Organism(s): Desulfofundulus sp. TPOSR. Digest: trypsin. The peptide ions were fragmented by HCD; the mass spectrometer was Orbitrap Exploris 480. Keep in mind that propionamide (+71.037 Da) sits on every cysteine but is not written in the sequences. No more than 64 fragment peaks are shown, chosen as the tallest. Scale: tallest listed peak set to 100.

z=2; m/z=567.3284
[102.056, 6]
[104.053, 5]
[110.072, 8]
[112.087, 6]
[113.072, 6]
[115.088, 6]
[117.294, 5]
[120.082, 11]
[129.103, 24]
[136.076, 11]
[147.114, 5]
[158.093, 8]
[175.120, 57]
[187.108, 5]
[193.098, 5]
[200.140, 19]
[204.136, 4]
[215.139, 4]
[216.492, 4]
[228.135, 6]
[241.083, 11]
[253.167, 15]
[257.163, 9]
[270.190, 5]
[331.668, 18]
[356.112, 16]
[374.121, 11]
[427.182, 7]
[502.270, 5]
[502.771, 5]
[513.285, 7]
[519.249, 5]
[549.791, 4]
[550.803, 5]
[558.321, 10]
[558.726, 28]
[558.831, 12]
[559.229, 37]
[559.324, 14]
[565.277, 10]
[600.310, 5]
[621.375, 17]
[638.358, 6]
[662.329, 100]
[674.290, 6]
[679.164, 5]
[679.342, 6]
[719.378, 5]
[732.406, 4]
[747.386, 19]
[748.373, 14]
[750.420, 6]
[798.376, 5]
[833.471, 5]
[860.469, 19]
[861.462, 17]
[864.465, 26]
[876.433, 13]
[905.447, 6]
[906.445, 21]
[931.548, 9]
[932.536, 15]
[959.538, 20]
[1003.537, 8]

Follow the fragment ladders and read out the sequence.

The precursor's neutral mass is 1132.642 Da, given m/z 567.3284 and charge 2+.

y series, C-terminal residue first, counted from water plus a proton (19.018):
y1 175.120: +156.102 = R
y ion 621.375: +446.255 = a stretch that the mass alone does not identify
y ion 750.420: +129.045 = E
y ion 864.465: +114.045 = N
Remaining mass between the last y ion and MH+: 269.18 = perhaps L/I + R (order unknown)

b ladder from the N-terminus, baseline proton = 1.007:
b2 270.190: +269.183 = perhaps L/I + R (order unknown)
b4 513.285: +243.095 = perhaps D + Q, or E + N, or G + W (order unknown)
b5 600.310: +87.025 = S
b6 747.386: +147.076 = F
b7 860.469: +113.083 = L/I
b8 959.538: +99.069 = V
Remainder from the last b ion to MH+ minus water: 156.10 = R

The steps fix [gap 269.183]NESFLVR, where a mass stands for residues that they leave open. I and L are not distinguished.

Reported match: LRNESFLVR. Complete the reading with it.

The gap of 269.183 is LR, calculated 269.185.
The whole peptide comes to 1132.635 Da, against 1132.642 measured.

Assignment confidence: 99%
Ions assigned:
y1	175.12
y5	621.38
y6	750.42
y7	864.47
b2	270.19
b4	513.29
b5	600.31
b6	747.39
b7	860.47
b8	959.54
y1-NH3	158.09
y2-NH3	257.16
y6-H2O	732.41
y8-NH3	1003.54
y8-NH3++	502.27
b2-NH3	253.17
a8	931.55
precursor-H2O++	558.32
imm E	102.06
imm R-NH3	112.09
imm F	120.08
y8-NH3++ iso1	502.77